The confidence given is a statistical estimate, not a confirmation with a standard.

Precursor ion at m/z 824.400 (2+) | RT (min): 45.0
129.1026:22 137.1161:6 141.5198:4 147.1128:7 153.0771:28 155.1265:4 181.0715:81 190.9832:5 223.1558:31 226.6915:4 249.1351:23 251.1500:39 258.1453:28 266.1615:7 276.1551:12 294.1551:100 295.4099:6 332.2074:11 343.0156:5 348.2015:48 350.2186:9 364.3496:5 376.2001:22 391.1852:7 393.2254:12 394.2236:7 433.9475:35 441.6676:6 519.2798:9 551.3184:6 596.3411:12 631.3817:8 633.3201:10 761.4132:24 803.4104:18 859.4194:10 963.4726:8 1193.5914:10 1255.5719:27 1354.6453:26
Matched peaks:
- 129.1026: y(1)-H2O
- 147.1128: y(1)
- 153.0771: a(1)
- 181.0715: b(1)
- 258.1453: y(2)-H2O
- 266.1615: a(2)
- 276.1551: y(2)
- 294.1551: b(2)
- 391.1852: y(3)
- 393.2254: b(3)
- 519.2798: y(4)
- 633.3201: y(5)
- 761.4132: y(6)
- 859.4194: y(7)-NH3
- 963.4726: y(8)
- 1255.5719: y(10)
- 1354.6453: y(11)
Best match: (carb)-HLVYESDKNKDEK
Assignment confidence: 99%
PTMs: carbamylation on the N-terminus | Matched intensity: 56% | Residues whose order the peaks leave open: Y4-E5, S6-D7

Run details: This sample is of Homo sapiens origin. Sample details: material: eutopic endometrial stromal cells; method: SILAC spike-in standard, Q Exactive LC-MS/MS. Digestion: trypsin. The peptide ions were fragmented by HCD.